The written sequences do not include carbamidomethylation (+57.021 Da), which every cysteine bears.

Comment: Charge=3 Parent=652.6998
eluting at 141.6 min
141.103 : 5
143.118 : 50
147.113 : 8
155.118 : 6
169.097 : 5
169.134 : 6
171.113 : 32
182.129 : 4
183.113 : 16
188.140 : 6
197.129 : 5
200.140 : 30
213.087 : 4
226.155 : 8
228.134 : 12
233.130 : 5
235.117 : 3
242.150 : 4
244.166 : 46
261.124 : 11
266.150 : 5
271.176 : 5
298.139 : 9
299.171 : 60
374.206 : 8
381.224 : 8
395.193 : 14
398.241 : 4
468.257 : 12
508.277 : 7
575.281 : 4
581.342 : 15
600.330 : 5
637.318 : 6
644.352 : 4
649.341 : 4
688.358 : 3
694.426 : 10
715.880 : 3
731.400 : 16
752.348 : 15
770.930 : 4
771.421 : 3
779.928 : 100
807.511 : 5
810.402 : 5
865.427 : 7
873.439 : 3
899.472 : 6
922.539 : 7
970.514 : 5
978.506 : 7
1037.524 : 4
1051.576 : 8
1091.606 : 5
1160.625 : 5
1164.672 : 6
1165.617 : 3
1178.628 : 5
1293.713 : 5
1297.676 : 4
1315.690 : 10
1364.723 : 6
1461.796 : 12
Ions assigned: [(147.11, "y1 +K"), (244.17, "y2 +P"), (381.22, "y3 +H"), (468.26, "y4 +S"), (581.34, "y5 +L"), (694.43, "y6 +L"), (807.51, "y7 +L"), (922.54, "y8 +D"), (1051.58, "y9 +E"), (1164.67, "y10 +L"), (1293.71, "y11 +E"), (1461.80, "y13 +PA"), (731.40, "y13^2"), (779.93, "y14^2 +P"), (171.11, "b2 +GL"), (299.17, "b3 +Q"), (398.24, "b4 +V"), (226.16, "y2-18"), (770.93, "y14-18^2"), (771.42, "y14-17^2"), (143.12, "a2"), (271.18, "a3"), (141.10, "int. PA-28"), (169.10, "int. PA"), (169.13, "int. VP-28"), (197.13, "int. VP"), (200.14, "int. QV-28"), (228.13, "int. QV"), (235.12, "int. HP"), (242.15, "int. LQ"), (266.15, "int. PPA"), (298.14, "int. PAE"), (395.19, "int. PPAE"), (508.28, "int. PPAEL"), (637.32, "int. PPAELE")]
Call: GLQVPPAELEDLLLSHPK (99%)
Mods: none; Formula: C89H146N22O27; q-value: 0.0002; Source protein: 4-coumarate--CoA ligase (acs-14, Q19339); Location: 448-465; Measured neutral mass: 1955.078 Da

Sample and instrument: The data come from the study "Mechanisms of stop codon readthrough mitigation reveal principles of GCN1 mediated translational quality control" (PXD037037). The study's record names Caenorhabditis elegans and Homo sapiens. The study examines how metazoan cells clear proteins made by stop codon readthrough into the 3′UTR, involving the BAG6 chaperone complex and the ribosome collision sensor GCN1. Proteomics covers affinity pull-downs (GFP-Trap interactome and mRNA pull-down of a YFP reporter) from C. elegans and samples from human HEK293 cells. The peptides result from digestion with trypsin. Instrument: Q Exactive HF; fragmentation: HCD.